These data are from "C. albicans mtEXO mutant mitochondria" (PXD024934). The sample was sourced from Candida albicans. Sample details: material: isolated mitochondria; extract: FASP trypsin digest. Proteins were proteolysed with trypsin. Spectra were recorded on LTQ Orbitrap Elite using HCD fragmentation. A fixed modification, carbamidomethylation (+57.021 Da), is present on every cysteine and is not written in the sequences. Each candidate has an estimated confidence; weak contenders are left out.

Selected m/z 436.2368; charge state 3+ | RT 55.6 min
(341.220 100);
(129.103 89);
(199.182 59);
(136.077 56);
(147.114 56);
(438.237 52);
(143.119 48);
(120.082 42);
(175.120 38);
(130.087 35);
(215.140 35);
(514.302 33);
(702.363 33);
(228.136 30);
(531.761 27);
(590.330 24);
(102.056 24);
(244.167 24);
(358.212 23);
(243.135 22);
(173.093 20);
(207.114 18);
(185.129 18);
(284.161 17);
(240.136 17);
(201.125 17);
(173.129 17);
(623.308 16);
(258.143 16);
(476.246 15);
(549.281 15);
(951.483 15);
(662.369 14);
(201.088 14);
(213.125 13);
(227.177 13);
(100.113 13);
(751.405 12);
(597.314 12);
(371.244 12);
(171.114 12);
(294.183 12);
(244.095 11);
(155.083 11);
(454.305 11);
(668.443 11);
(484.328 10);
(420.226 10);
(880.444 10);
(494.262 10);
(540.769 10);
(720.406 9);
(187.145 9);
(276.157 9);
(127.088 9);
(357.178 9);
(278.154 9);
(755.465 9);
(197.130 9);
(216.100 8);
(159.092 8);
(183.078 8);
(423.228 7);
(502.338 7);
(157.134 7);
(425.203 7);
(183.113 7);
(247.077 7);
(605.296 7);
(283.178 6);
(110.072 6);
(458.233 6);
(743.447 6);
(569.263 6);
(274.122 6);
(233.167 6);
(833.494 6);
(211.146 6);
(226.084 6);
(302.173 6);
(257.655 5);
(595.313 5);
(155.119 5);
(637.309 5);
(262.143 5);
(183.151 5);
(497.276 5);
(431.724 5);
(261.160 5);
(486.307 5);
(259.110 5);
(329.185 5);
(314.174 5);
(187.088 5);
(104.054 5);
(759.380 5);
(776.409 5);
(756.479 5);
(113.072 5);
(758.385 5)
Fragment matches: 102.056: Imm-E | 120.082: Imm-F | 129.103: y1-H2O | 130.087: y1-NH3 | 147.114: y1 | 199.182: a2 | 227.177: b2 | 258.143: y2-H2O | 276.157: y2 | 314.174: internal-LEA | 329.185: internal-AEK | 423.228: y3 | 431.724: y7-H2O²⁺ | 476.246: y8²⁺ | 494.262: y4 | 531.761: y9-H2O²⁺ | 540.769: y9²⁺ | 597.314: y10²⁺ | 605.296: y5-H2O | 623.308: y5 | 751.405: y6 | 880.444: y7 | 951.483: y8
Interpretation: ILEAEKEAFEK
Posterior probability: 0.99
PTMs: none; Theoretical neutral mass: 1305.6816 Da; Mass error: +5.3 ppm; Matched intensity: 31%; Bonds covered: 10 of 10; Protein: Cytochrome b-c1 complex subunit 7, mitochondrial (QCR7, Q5ABS1); Location: 107-117; Precursor neutral mass: 1305.689 Da; Cleavage: one end was not made by the enzyme